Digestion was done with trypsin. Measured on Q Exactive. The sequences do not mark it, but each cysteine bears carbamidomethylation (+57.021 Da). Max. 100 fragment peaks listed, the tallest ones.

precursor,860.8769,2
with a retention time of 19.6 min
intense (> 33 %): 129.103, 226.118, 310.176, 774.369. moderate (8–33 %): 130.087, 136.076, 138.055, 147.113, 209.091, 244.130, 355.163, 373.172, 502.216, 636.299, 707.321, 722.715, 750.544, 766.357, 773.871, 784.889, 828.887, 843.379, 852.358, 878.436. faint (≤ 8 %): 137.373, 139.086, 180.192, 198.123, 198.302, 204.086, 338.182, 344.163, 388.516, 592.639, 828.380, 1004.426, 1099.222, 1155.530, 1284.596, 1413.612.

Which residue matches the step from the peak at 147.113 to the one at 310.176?
The gap is 163.063, which matches tyrosine (Y), residue mass 163.063.

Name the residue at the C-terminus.
Residue: lysine (K).

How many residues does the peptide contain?
13 residues.

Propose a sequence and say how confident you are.
DKEENYNKM[+15.9949]NEYK, 0.99

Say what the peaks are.
129.10: y1-H2O
130.09: y1-NH3
136.08: imm. Y
147.11: y1
226.12: b2-H2O
244.13: b2
310.18: y2
355.16: b3-H2O
373.17: b3
502.22: b4
636.30: y5-CH4SO
852.36: precursor-NH3^2+
878.44: y7-CH4SO
1004.43: b8-NH3

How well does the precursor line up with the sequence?
The calculated m/z is 860.8778, so the error is -1.0 ppm.

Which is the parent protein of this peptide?
RNA-binding protein KhpB N-terminal domain-containing protein (TDE_2682, Q73J93), residues 554 to 566.

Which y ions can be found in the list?
y1 and y2.

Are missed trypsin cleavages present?
2, after K2 and K8.